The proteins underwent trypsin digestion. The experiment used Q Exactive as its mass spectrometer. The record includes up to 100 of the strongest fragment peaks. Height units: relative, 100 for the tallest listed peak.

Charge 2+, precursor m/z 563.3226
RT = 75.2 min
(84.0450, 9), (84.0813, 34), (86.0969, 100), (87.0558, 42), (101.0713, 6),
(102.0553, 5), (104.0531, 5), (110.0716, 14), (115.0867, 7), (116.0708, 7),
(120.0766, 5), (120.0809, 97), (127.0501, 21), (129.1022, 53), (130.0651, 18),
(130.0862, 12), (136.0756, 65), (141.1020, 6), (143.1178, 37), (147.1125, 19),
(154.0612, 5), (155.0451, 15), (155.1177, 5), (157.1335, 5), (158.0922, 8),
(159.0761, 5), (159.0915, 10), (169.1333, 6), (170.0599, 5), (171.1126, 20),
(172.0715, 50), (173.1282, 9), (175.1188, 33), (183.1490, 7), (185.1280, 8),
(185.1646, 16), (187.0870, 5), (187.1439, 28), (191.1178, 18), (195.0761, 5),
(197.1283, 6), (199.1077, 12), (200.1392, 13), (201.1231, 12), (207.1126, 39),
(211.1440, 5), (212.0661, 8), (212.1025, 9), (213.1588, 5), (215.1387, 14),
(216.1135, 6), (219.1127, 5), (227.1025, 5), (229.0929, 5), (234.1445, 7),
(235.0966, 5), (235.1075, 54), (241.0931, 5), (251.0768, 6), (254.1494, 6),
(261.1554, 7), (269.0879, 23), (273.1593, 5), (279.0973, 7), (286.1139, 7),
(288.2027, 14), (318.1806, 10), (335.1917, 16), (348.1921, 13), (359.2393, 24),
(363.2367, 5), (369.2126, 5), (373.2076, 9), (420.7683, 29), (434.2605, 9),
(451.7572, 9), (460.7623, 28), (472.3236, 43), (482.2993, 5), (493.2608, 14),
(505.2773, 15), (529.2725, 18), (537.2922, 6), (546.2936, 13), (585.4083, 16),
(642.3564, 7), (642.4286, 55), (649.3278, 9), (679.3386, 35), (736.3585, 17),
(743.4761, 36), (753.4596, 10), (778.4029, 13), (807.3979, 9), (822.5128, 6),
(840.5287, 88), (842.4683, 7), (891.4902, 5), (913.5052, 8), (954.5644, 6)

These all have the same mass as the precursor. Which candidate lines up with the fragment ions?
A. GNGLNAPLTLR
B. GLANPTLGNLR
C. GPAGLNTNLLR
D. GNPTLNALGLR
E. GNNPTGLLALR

Candidate E. Ion types: b and y; matched: 5 for A, 3 for B, 2 for C, 4 for D and 12 for E.

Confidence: secure
Fragment ions: imm(L/I) at 86.0969, y8 at 840.5287, y6 at 642.4286, b2 at 172.0715, y4 at 472.3236, imm(N) at 87.0558, y7 at 743.4761, y1 at 175.1188, y8++ at 420.7683, y3 at 359.2393, b3-NH3 at 269.0879, y5 at 585.4083, b2-NH3 at 155.0451, y2 at 288.2027, y1-NH3 at 158.0922, b3 at 286.1139, y9 at 954.5644, y8-H2O at 822.5128, y7-H2O++ at 363.2367, int(PTGL) at 369.2126, b2-H2O at 154.0612, int(PTGLL) at 482.2993